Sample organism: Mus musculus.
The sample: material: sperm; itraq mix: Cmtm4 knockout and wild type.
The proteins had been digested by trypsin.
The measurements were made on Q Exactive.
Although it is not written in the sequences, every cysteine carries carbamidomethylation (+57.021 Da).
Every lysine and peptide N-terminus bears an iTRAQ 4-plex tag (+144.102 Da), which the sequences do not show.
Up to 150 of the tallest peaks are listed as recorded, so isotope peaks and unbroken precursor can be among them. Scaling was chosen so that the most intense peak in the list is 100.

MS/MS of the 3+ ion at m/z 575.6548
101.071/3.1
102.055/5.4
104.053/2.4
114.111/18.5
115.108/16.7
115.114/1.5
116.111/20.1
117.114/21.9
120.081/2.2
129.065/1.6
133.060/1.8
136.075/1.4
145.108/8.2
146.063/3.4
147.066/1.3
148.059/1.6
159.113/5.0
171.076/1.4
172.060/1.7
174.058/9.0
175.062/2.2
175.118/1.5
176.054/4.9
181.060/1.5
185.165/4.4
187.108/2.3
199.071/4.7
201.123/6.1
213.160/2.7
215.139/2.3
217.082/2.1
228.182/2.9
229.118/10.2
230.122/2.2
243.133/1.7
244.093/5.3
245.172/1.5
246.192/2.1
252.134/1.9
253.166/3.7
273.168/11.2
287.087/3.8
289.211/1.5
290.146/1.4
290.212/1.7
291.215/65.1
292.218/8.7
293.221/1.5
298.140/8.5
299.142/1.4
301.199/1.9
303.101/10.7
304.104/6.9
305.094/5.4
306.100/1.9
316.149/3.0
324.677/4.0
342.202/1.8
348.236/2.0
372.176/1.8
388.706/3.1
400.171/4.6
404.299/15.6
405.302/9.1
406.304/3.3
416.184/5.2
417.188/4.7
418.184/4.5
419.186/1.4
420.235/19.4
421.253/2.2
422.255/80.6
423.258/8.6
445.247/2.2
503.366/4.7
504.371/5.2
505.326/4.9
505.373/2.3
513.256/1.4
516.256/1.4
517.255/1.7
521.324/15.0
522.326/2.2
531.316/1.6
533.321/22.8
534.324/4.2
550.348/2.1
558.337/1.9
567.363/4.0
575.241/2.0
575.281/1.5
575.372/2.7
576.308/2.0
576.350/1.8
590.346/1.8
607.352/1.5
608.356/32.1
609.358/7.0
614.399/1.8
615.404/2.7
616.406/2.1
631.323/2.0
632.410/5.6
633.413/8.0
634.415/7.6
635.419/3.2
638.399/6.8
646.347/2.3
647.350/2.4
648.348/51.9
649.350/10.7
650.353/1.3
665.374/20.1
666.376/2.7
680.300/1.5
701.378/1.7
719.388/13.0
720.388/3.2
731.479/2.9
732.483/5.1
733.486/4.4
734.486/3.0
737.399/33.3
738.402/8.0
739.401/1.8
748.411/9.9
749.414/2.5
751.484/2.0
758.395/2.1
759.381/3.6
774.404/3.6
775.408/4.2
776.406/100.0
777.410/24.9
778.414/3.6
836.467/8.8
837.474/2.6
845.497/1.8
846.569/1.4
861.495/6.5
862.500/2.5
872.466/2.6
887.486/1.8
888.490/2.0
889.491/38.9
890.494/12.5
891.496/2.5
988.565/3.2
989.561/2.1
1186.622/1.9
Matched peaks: 291.215 y1, 422.255 y2, 521.324 y3, 608.356 y4, 737.399 y5, 836.467 y6, 273.168 b1, 420.235 b2, 533.321 b3, 648.348 b4, 776.406 b5, 889.491 b6, 988.565 b7, 590.346 y4-H2O, 719.388 y5-H2O, 631.323 b4-NH3, 758.395 b5-H2O, 759.381 b5-NH3, 872.466 b6-NH3, 1186.622 b9-H2O, 245.172 a1, 505.326 a3, 748.411 a5, 861.495 a6, 159.113 internal SV-CO, 185.165 internal LV-CO, 187.108 internal SV, 199.071 internal ES-H2O, 201.123 internal ID-CO, 213.160 internal LV, 217.082 internal ES, 229.118 internal ID, 244.093 internal DQ, 298.140 internal VES-H2O, 316.149 internal VES, 342.202 internal LVE, 101.071 Imm-Q, 102.055 Imm-E, 104.053 Imm-M, 120.081 Imm-F, 145.108 tag ion, 114.111 reporter, 115.108 reporter, 115.114 reporter, 116.111 reporter, 117.114 reporter, 230.122 internal ID isotope, 292.218 y1 isotope, 293.221 y1 2nd isotope, 299.142 internal VES-H2O isotope, 423.258 y2 isotope, 522.326 y3 isotope, 534.324 b3 isotope, 609.358 y4 isotope, 649.350 b4 isotope, 650.353 b4 2nd isotope, 720.388 y5-H2O isotope, 738.402 y5 isotope, 739.401 y5 2nd isotope, 749.414 a5 isotope, 777.410 b5 isotope, 778.414 b5 2nd isotope, 837.474 y6 isotope, 862.500 a6 isotope, 890.494 b6 isotope, 891.496 b6 2nd isotope, 989.561 b7 isotope
Likeliest peptide: QFIDQLVESVMK (high, 99%)
Theoretical neutral mass: 1723.9422 Da | Share of listed intensity explained: 74% | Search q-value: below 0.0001 | Neutral mass: 1723.943 Da | Stretches of unproven order: none